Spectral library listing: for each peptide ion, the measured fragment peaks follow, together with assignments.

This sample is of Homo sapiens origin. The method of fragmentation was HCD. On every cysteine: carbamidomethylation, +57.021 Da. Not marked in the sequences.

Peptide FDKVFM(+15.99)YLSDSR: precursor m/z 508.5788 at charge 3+
110.071 3
112.087 2 R-NH3 immonium
119.049 3
120.081 90 F immonium
129.102 16
130.060 2
136.075 42 Y immonium
157.060 2
158.092 5 y1-NH3
175.118 8 y1
191.117 2
203.065 3 int SD
214.085 4
217.097 6
226.117 4
235.107 7 a2
244.129 3 int DK
245.123 6 y2-NH3
249.159 4
262.150 100 y2
263.102 7 b2
283.109 2
295.110 3 int FM(+15.99)
305.173 2
324.180 2
325.185 2
343.196 3 int DKV
346.690 2
360.688 13
373.185 1 b3-H2O
377.177 6 y3
391.198 2 b3
392.688 3 b6²⁺
394.175 2
419.710 2
428.223 6
447.184 2 y4-NH3
458.177 2
458.275 7
460.221 3
464.209 44 y4
472.255 3 b4-H2O
484.764 2
490.265 5 b4
522.272 2 int KVFM(+15.99)
573.301 13
577.292 20 y5
581.374 2
599.313 2 y10-CH4SO²⁺
621.331 1
631.308 2 y10²⁺
637.328 4 b5
657.340 2
685.325 1
720.368 8 b6-CH4SO
722.354 1
740.354 15 y6
784.367 7 b6
823.388 2 y7-CH4SO
883.431 4 b7-CH4SO
947.434 4 b7
970.460 5 y8-CH4SO
1034.456 3 y8
1069.521 2 y9-CH4SO
Probability correct: 99%

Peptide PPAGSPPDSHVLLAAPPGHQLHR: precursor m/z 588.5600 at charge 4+
110.071 100 H immonium
120.081 33
126.055 6
129.102 25
130.065 8
133.043 5
136.076 44
141.102 18 int PA-CO
143.118 10
147.112 7
159.091 32
169.097 14 int PA
175.119 24 y1
185.128 6 int LA
185.165 6
195.112 5 b2
199.180 8 int LL-CO
204.134 9
207.112 6
212.118 6
225.098 9 int SH
227.175 11 int LL
233.129 6
235.107 10
244.165 5
252.133 7 int PPG
261.125 6
295.110 5
298.212 10 int LLA
312.177 5 y2
324.166 6 int SHV
345.693 10 y5²⁺
408.194 6
410.202 8 b5
422.730 21 y7²⁺
423.686 6
425.262 9 y3
458.219 25
463.207 11 b10-H2O²⁺
471.256 93 y8²⁺
472.213 46 b10²⁺
506.774 9 y9²⁺
521.750 31 b11²⁺
524.299 5
542.295 5 y10²⁺
553.320 14 y4
578.292 21 b12²⁺
598.838 6 y11²⁺
634.834 15 b13²⁺
655.385 5
670.352 11 b14²⁺
690.376 5 y5
719.332 23 b8
747.399 12 y6
774.350 6
786.513 5
788.357 8 b9-H2O
806.366 16 b9
832.411 6
844.452 41 y7
941.504 37 y8
961.451 8
1012.541 6 y9
1083.579 6 y10
Probability correct: 90%

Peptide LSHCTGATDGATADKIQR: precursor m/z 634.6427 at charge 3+
129.102 28
130.086 5
133.043 8 C(cam) immonium
145.097 4
147.113 13
159.113 4
175.119 14 y1
200.139 12
218.149 4
225.098 7 int SH
226.118 5
228.134 7
233.127 8
244.129 8 int DK
244.165 3
247.074 9
261.123 14
262.150 3
298.096 7 int HC
303.177 7 y2
310.175 6
319.105 4 int CTG
320.171 9 b3-H2O
325.186 8
330.193 5 y5²⁺
338.181 10 b3
341.181 13
358.170 4
360.157 6
365.713 8 y6²⁺
389.217 5
407.228 100 y7-H2O²⁺
416.235 13 y7²⁺
416.259 12 y3
435.201 6
480.266 7 y9²⁺
520.312 5
544.355 19 y4
567.935 6 y16³⁺
596.947 5 y17³⁺
614.649 5
617.329 6
619.822 10
631.323 4
652.331 5 y13²⁺
656.279 5 b6
659.382 22 y5
702.857 4 y14²⁺
704.382 5
727.307 5
730.419 23 y6
736.379 8
736.870 4
771.886 4
782.871 8 y15²⁺
800.284 4
831.466 27 y7
858.403 4
898.460 7
902.500 5 y8
959.504 12
1000.391 5
1074.550 9 y10
1175.567 3
Probability correct: 99%

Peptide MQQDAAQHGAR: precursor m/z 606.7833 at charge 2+
110.072 3 H immonium
112.020 3
126.786 3
149.076 39
150.845 3
150.886 3
169.000 3
175.121 12 y1
226.219 4
239.096 6
243.082 28 b2-NH3
246.350 4
256.005 9
260.108 62 b2
266.001 5
274.016 6
279.022 26
283.016 5
284.011 49
287.953 5
297.033 12
299.064 4
303.179 36 y3
355.125 5
367.221 5
369.227 25
371.001 7
388.168 8 b3
394.948 7
440.242 29 y4
453.982 5
465.966 8
468.725 29 y9-NH3²⁺
471.993 26
477.231 10 y9²⁺
479.968 31
497.983 6
507.971 32
508.985 6
509.996 20
512.184 7
520.999 56
523.747 10
532.262 20 y10-H2O²⁺
532.753 38 y10-NH3²⁺
557.260 35
566.266 10
568.303 22 y5
589.269 19
590.900 7
639.336 48 y6
710.374 57 y7
745.291 20
825.404 69 y8
935.454 7 y9-H2O
936.434 22 y9-NH3
953.461 100 y9
955.483 6
Probability correct: 99%

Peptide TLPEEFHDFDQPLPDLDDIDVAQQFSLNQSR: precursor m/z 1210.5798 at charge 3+
175.119 18 y1
183.149 16 int LP-CO
187.144 69 a2
211.144 8 int LP
213.087 37 int PD
215.139 15 b2
227.102 11 int PE
262.151 22 y2
326.170 21 int LPD
344.144 15 int DLD
356.144 11 int PEE
390.209 20 y3
423.222 7 b4-H2O
441.197 42 int PDLD
459.171 11 int DLDD
487.225 8 y4-NH3
504.251 51 y4
510.218 11
515.188 8 int HDFD
517.712 8
538.213 14
545.275 7 y9-H2O²⁺
556.224 80 int PDLDD
559.231 7
573.228 28
617.335 25 y5
621.755 10
640.271 9 int PEEFH
641.314 9
643.246 8
669.308 16 int PDLDDI
704.367 72 y6
755.299 21 int PEEFHD
784.335 55
851.435 75 y7
854.399 9 b7
883.402 10
902.366 7
962.469 12 y8-NH3
969.430 15 b8
979.494 56 y8
994.475 8
1017.393 31
1090.528 13 y9-NH3
1107.552 57 y9
1116.497 9 b9
1145.451 45
1161.562 13 y10-NH3
1178.589 100 y10
1231.524 31 b10
1248.556 8
1277.657 41 y11
1331.586 8 a11
1341.564 9 b11-H2O
1355.587 42
1359.583 64 b11
1375.662 10 y12-NH3
1392.683 69 y12
1456.630 8 b12
1505.770 16 y13
1541.726 13 a13
1569.718 52 b13
1620.794 16 y14
1735.822 16 y15
Probability correct: 99%